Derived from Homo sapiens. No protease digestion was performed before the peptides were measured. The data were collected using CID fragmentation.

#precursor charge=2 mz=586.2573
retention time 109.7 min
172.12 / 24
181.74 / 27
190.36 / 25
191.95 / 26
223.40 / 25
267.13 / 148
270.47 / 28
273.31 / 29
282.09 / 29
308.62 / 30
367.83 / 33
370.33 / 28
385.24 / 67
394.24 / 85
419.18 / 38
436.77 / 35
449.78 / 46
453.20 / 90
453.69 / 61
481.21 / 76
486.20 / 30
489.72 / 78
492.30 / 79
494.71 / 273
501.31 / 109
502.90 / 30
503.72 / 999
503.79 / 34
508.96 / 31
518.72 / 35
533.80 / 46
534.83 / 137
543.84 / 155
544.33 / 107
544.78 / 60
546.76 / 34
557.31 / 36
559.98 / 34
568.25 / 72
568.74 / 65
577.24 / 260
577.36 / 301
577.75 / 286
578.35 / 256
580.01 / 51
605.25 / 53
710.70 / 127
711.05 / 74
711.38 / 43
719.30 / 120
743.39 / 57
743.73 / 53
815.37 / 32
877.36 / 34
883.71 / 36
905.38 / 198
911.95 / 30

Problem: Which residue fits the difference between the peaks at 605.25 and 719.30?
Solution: The two peaks differ by 114.05; this matches asparagine (N), residue mass 114.04.

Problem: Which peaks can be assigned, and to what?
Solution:
267.13,y2
453.20,y3
419.18,b4
605.25,b5
719.30,b6
905.38,b7
503.72,b8²⁺
494.71,b8-H2O²⁺
577.24,precursor-H2O²⁺
577.75,precursor-NH3²⁺

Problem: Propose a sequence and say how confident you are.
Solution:
#1 GSHHWNWTF: 0.98

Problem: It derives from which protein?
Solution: Sodium/hydrogen exchanger 1 (SLC9A1, P19634), residues 405 to 413.